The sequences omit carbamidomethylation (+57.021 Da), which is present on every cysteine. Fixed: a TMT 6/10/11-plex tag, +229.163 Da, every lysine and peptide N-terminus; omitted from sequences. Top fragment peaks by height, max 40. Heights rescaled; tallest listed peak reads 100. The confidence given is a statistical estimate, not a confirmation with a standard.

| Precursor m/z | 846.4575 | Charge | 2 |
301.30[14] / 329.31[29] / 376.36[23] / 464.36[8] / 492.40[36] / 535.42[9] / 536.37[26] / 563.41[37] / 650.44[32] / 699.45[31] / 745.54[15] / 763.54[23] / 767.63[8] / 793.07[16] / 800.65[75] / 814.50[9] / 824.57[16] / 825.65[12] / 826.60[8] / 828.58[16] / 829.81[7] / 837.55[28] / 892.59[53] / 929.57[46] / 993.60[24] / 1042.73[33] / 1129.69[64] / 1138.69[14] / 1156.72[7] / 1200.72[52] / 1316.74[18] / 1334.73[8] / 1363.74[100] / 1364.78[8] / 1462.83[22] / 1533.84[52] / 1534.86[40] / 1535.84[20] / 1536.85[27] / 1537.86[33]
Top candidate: VYASLETYCK [confident]
PTMs: only the fixed ones
Calculated monoisotopic mass: 1690.9006 Da
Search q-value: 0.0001
Neutral mass: 1690.900 Da
Ions assigned:
  1363.74 y9
  800.65 y4
  1129.69 y7
  892.59 b6
  1200.72 y8
  929.57 y5
  563.41 b3
  492.40 b2
  1042.73 y6
  650.44 b4
  699.45 y3
  329.31 b1
  837.55 precursor-H2O^2
  536.37 y2
  993.60 b7
  376.36 y1
  763.54 b5
  1316.74 b9
  745.54 b5-H2O
  301.30 a1
  1138.69 b8-H2O
  535.42 a3
  464.36 a2
  1364.78 y9 iso1
  1156.72 b8

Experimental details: Species sampled: Homo sapiens. Sample details: run type: fraction series; strain: Jurkat; material: cells; health: T-cell acute lymphoblastic leukemia cell line; time: 4 hours; tmt channels: vehicle (DMSO) x3, ALV1 1 µM, ALV2 1 µM; fraction: 21. Digestion: trypsin. The fragmentation method was CID, and the measurements were made on Orbitrap Fusion Lumos. The fragment scans are low resolution (about ±0.5 m/z).